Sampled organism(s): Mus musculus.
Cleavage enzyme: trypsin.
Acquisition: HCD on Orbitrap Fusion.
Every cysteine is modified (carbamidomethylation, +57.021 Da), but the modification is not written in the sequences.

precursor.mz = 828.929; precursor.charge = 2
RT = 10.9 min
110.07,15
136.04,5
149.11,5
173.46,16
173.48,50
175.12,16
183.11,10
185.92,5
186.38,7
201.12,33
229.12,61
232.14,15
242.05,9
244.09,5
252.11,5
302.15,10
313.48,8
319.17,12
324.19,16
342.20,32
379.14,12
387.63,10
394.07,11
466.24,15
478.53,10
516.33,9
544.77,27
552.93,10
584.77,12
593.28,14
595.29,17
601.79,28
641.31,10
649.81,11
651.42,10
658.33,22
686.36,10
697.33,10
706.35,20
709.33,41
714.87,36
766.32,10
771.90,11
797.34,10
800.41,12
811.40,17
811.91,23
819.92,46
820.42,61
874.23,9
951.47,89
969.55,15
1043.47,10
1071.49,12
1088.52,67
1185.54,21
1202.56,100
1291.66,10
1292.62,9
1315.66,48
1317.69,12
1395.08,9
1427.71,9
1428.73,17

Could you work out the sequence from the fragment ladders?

The precursor at m/z 828.929 with charge 2+ has a neutral mass of 1655.843 Da.

y ions, from the C-terminus, starting at water plus a proton (19.018):
y1 175.12: +156.10 = R
y2 232.14: +57.02 = G
y3 319.17: +87.03 = S
y4 466.24: +147.07 = F
y5 595.29: +129.05 = E
y6 709.33: +114.04 = N
y 951.47: +242.14 = perhaps E + L/I, or K + N (order unknown)
y 1088.52: +137.05 = H
y 1202.56: +114.04 = N
y 1315.66: +113.10 = L/I
y 1428.73: +113.07 = L/I
What remains between the final y ion and the whole peptide (MH+)? 228.12 = perhaps D + L/I, or E + V (order unknown)

The b-ion series, read from the N-terminus, with a start of 1.007 (one proton):
b2 229.12: +228.11 = perhaps D + L/I, or E + V, or M + P (order unknown)
b3 342.20: +113.08 = L/I

From these steps alone: {228.11}LLNH{242.14}NEFSGR. L stands for leucine or isoleucine, which have the same mass.

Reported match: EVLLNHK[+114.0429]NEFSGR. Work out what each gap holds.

228.11: EV, 228.111 by calculation
242.14: K[+114.0429], 242.138 by calculation
Calculated mass 1655.838 Da; observed 1655.843 Da.

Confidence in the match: confident
Interpreted peaks: 1202.56 (y9); 951.47 (y7); 1088.52 (y8); 820.42 (precursor-17^2); 229.12 (b2); 1315.66 (y10); 819.92 (precursor-18^2); 709.33 (y6); 714.87 (y11^2); 201.12 (a2); 342.20 (b3); 601.79 (y9^2); 544.77 (y8^2); 658.33 (y10^2); 1185.54 (y9-17); 706.35 (y11-17^2); 1428.73 (y11); 595.29 (y5); 324.19 (b3-18); 175.12 (y1); 232.14 (y2); 466.24 (y4); 110.07 (Imm-H); 593.28 (y9-17^2); 319.17 (y3); 1071.49 (y8-17); 649.81 (y10-17^2); 302.15 (y3-17); 252.11 (internal NH); 244.09 (internal NE)